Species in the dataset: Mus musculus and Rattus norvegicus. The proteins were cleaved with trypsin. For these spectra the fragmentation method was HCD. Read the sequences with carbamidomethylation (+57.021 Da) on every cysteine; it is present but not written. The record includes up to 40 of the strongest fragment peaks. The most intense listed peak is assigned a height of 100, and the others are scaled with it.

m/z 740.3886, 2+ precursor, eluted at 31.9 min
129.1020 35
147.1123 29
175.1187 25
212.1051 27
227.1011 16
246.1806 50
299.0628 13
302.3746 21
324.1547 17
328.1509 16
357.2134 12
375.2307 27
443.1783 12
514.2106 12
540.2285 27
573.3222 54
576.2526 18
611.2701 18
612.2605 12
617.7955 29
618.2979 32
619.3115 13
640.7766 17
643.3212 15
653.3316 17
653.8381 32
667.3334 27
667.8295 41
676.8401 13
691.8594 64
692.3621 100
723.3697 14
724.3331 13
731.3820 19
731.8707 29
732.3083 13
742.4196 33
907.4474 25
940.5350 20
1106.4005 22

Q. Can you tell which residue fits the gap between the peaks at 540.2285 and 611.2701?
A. It works out to 71.0416, which fits alanine (A) (residue mass 71.0371).

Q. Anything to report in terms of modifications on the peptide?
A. Negative.

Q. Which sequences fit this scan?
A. PPESEAKPAPTEVK
Confidence in the match: very strong, 99%

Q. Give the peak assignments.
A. 129.10 (y1-H2O), 147.11 (y1), 227.10 (internal PE), 246.18 (y2), 324.15 (b3), 328.15 (internal PTE), 357.21 (y3-H2O), 443.18 (internal PESE), 514.21 (internal PESEA), 540.23 (b5), 573.32 (y5), 611.27 (b6), 617.80 (b12++), 618.30 (b12++ iso1), 667.33 (b13++), 667.83 (b13++ iso1), 691.86 (y13++), 692.36 (y13++ iso1), 731.38 (p-H2O++), 731.87 (p-NH3++), 907.45 (b9), 940.54 (y9)